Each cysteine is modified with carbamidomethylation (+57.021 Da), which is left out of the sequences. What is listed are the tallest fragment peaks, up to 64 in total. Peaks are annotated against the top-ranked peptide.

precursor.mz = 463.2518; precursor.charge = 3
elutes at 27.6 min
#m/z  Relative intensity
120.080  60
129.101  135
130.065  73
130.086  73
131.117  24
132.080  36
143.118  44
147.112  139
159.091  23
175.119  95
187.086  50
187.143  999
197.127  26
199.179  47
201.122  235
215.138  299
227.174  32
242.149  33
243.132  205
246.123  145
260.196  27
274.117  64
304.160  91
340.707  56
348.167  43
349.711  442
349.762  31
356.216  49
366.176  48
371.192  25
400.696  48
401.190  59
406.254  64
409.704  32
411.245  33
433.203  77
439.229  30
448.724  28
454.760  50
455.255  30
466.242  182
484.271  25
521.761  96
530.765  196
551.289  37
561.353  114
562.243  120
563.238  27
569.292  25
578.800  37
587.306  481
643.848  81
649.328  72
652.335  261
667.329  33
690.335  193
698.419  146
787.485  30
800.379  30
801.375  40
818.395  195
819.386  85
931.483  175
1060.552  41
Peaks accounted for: 175.12: y1 +R, 304.16: y2 +E, 433.20: y3 +E, 562.24: y4 +E, 690.34: y5 +K, 818.40: y6 +Q, 409.70: y6^2, 931.48: y7 +I, 466.24: y7^2, 530.77: y8^2 +E, 587.31: y9^2 +L, 643.85: y10^2 +L, 215.14: b2 +TL, 800.38: y6-H2O, 801.38: y6-NH3, 400.70: y6-H2O^2, 401.19: y6-NH3^2, 521.76: y8-H2O^2, 578.80: y9-NH3^2, 197.13: b2-H2O, 187.14: a2, 199.18: internal-LL-CO, 227.17: internal-LL, 242.15: internal-IQ, 243.13: internal-LE, 356.22: internal-LLE, 371.19: internal-EIQ, 484.27: internal-LEIQ
Top hit: TLLEIQKEEER (confident, 99%)
Molecular formula: C59H102N16O22
Theoretical neutral mass: 1386.7355 Da
Bonds covered: 10 of 10
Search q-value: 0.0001
Protein match: GYF domain-containing protein gyf-1 (gyf-1, Q09237)
Organism: Caenorhabditis elegans
Precursor neutral mass: 1386.734 Da
Order taken from the database: none

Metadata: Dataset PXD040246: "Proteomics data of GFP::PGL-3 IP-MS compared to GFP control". Species sampled: Caenorhabditis elegans. The proteins underwent trypsin digestion. Peptides were fragmented with HCD and the spectra were recorded on Orbitrap Exploris 480.